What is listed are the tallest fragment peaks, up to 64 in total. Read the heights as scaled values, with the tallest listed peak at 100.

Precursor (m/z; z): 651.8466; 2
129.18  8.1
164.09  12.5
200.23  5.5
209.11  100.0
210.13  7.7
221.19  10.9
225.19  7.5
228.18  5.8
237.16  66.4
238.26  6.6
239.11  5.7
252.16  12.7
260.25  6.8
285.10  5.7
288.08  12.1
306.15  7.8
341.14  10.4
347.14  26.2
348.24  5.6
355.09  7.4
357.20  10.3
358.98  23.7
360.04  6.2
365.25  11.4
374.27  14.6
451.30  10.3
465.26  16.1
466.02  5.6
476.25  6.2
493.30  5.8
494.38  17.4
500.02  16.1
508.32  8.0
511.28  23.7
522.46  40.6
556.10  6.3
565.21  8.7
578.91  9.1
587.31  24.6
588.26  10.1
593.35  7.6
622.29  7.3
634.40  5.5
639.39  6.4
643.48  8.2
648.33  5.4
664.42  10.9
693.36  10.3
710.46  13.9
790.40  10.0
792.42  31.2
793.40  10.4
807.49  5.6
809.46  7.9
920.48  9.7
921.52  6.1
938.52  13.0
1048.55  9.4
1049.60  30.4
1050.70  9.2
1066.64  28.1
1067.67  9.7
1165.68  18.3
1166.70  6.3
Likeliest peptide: HVQEVAQHNLK - 0.99
Mods: none; Elemental formula: C56H91N19O17; Precursor mass error: -4.1 ppm; Share of listed intensity explained: 68%; Protein: Kinectin (KTN1, Q86UP2); Measured neutral mass: 1301.679 Da; Peptide ends: one end was not made by the enzyme; Residues whose order the peaks leave open: none
Interpreted peaks: 129.18 -> y1-H2O; 209.11 -> a2; 237.16 -> b2; 260.25 -> y2; 347.14 -> b3-H2O; 357.20 -> y3-NH3; 365.25 -> b3; 374.27 -> y3; 465.26 -> b8^2+; 476.25 -> b4-H2O; 493.30 -> y4-H2O; 494.38 -> b4; 511.28 -> y4; 522.46 -> b9^2+; 578.91 -> b10^2+; 593.35 -> b5; 622.29 -> y5-NH3; 639.39 -> y5; 664.42 -> b6; 693.36 -> y6-NH3; 710.46 -> y6; 792.42 -> b7; 793.40 -> b7 M+1; 809.46 -> y7; 920.48 -> y8-H2O; 938.52 -> y8; 1048.55 -> y9-H2O; 1049.60 -> y9-NH3; 1050.70 -> y9-NH3 M+1; 1066.64 -> y9; 1067.67 -> y9 M+1; 1165.68 -> y10; 1166.70 -> y10 M+1

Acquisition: Organism of origin: Homo sapiens. Conditions of this sample: run type: fraction series; strain: HCCLM3; material: cultured cells; health: hepatocellular carcinoma; medium: DMEM with 10% fetal bovine serum; extract: whole-cell lysate tryptic peptides, high-pH reversed-phase fractionated; fraction: 3. Cleavage enzyme: trypsin. The instrument in this experiment was Q Exactive HF; ions were fragmented by HCD. Fragments were measured at unit resolution, so match them within 0.5 m/z.